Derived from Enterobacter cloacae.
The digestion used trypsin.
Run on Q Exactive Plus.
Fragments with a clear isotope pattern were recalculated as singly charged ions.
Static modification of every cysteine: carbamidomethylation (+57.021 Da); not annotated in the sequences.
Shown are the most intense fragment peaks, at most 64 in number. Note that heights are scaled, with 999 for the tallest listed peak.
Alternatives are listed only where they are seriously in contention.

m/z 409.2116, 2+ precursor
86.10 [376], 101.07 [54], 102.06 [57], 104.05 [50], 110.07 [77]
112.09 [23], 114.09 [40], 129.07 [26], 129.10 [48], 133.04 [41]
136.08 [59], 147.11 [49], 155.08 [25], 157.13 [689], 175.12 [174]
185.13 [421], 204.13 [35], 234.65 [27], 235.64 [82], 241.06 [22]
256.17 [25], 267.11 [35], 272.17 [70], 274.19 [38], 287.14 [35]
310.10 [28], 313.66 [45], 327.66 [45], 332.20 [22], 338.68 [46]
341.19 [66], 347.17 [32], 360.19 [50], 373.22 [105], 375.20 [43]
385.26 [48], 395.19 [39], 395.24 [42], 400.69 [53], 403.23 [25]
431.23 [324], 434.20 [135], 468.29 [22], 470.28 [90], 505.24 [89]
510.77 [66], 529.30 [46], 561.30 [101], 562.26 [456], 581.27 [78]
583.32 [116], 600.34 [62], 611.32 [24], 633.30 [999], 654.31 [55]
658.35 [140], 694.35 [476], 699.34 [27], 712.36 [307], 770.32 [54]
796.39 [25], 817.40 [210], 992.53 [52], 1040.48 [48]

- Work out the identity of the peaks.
  y1 +R 175.12
y3 +GD 347.17
y4 +S 434.20
y5 +A 505.24
y6 +G 562.26
y7 +A 633.30
b2 +AL 185.13
b3 +A 256.17
a2 157.13
int AG-CO 101.07
int AG 129.07
immonium L/I 86.10
immonium R-NH3 112.09

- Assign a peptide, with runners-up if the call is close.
  1. ALAGASGDR | 99%

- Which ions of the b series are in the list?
  b2 and b3.

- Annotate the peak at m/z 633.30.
  The identity of the m/z 633.30 peak is y7: the last 7 residues (AGASGDR), charge 1+.

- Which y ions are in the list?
  y1, y3, y4, y5, y6 and y7.

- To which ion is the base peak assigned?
  mz=633.30; ion=y7; description=the last 7 residues (AGASGDR), charge 1+